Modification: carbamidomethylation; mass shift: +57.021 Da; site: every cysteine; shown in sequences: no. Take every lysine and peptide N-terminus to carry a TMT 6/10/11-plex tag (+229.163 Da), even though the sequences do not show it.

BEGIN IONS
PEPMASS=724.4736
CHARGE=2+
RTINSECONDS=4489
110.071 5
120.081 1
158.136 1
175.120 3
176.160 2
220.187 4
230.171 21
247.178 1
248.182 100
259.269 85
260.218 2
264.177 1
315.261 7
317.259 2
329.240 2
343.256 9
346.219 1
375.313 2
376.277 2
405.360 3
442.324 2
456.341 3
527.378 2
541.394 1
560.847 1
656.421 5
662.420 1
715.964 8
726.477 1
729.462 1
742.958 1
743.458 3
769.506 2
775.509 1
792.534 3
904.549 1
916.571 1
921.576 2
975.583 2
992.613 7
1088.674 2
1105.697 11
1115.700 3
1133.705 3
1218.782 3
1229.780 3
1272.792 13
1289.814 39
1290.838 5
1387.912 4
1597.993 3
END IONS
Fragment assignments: 175.120 (y1); 792.534 (y4); 921.576 (y5); 992.613 (y6); 1105.697 (y7); 343.256 (b1); 456.341 (b2); 527.378 (b3); 656.421 (b4); 769.506 (b5); 916.571 (b6); 662.420 (y3-17); 775.509 (y4-17); 904.549 (y5-17); 975.583 (y6-17); 1088.674 (y7-17); 315.261 (a1); 715.964 (precursor-17(2+)); 120.081 (imm(F)); 230.171 (cleaved tag)
Best hit: IIAEIFKR [very strong, 99%]
PTMs: only the fixed ones; Error: -0.1 ppm; Share of listed intensity explained: 24%; Bond coverage: 7 of 7; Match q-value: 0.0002; Protein match: DNA-directed RNA polymerase subunit beta' (rpoC, P37871); Residues: 623-630; Protein's organism: Bacillus subtilis; Measured neutral mass: 1446.933 Da

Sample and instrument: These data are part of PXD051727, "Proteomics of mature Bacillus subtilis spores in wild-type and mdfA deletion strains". This sample is of Bacillus subtilis PY79 origin. Experimental condition: strain: PY79; material: mature spores; extract: high pH reversed-phase peptide fraction; fraction: 8. The proteins underwent trypsin digestion. Run on Orbitrap Fusion.